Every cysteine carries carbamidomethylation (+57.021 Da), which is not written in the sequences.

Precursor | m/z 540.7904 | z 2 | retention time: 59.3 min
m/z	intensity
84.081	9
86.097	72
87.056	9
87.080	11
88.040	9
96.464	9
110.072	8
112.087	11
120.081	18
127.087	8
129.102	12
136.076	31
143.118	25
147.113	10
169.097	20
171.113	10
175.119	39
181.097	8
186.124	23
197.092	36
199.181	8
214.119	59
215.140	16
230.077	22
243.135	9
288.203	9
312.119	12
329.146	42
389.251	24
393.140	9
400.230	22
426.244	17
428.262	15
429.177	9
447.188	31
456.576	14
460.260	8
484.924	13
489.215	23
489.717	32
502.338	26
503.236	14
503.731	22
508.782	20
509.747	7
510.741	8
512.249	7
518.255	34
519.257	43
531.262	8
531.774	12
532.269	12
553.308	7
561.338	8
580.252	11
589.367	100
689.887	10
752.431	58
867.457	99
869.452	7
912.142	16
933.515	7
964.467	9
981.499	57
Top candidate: VNDYSLTIR [0.99]
Modifications: none
Elemental formula: C47H77N13O16
Cleavages seen: 8 of 8
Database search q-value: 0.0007
Protein match: Cytochrome c oxidase subunit 5A, mitochondrial (WBGene00109480, A0A454Y0G9)
Position in protein: 89-97
Observed mass: 1079.566 Da
Order taken from the database: none
Interpreted peaks: 589.367 [y5], 867.457 [y7], 86.097 [Imm-L/I], 214.119 [b2], 752.431 [y6], 981.499 [y8], 329.146 [b3], 175.119 [y1], 197.092 [b2-17], 136.076 [Imm-Y], 502.338 [y4], 389.251 [y3], 186.124 [a2], 230.077 [int(ND)], 215.140 [int(LT)], 312.119 [b3-17], 112.087 [Imm-R-17], 393.140 [int(NDY)], 87.056 [Imm-N], 88.040 [Imm-D], 964.467 [y8-17], 288.203 [y2]

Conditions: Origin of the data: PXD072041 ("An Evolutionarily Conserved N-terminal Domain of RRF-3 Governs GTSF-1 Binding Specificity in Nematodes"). The study's record names Caenorhabditis briggsae and Pristionchus pacificus. Gravid adult lysate immunoprecipitation; short SDS-PAGE run, in-gel trypsin digestion, StageTip desalting; nano-LC C18 94 min gradient on Q Exactive Plus, top 10 data-dependent acquisition, label-free quantification with MaxQuant. Digest: trypsin. Setup: Q Exactive Plus, HCD.